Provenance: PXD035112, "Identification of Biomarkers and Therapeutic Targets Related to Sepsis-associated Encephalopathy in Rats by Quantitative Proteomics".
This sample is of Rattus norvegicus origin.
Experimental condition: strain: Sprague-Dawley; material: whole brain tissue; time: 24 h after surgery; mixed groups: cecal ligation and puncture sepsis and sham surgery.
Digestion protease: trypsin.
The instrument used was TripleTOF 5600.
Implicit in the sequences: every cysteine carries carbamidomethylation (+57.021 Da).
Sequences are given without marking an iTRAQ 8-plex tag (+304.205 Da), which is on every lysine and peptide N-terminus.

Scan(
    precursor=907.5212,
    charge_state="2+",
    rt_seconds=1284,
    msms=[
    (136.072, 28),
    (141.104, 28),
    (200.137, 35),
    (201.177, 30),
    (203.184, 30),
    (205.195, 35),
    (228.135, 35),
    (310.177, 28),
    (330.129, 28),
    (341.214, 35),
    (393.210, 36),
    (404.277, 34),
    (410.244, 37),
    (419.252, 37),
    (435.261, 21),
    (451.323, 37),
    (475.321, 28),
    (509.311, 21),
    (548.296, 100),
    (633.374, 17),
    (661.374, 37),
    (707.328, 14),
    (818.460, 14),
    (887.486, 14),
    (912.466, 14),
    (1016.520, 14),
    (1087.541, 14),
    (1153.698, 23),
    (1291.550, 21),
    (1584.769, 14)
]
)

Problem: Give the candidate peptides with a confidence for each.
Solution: NEIPEEALYK
Confidence: near certain, 99%

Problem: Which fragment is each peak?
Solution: 548.296 (b2), 451.323 (y1), 661.374 (b3), 419.252 (b1), 330.129 (int EEA), 887.486 (b5), 1016.520 (b6), 1087.541 (b7)

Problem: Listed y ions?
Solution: y1.

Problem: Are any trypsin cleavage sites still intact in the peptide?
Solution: No.

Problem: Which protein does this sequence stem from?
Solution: Plasma membrane calcium-transporting ATPase 1 (Atp2b1, P11505), residues 565 to 574.

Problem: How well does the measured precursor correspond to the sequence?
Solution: The error is +10.8 ppm relative to the theoretical m/z of 907.5114.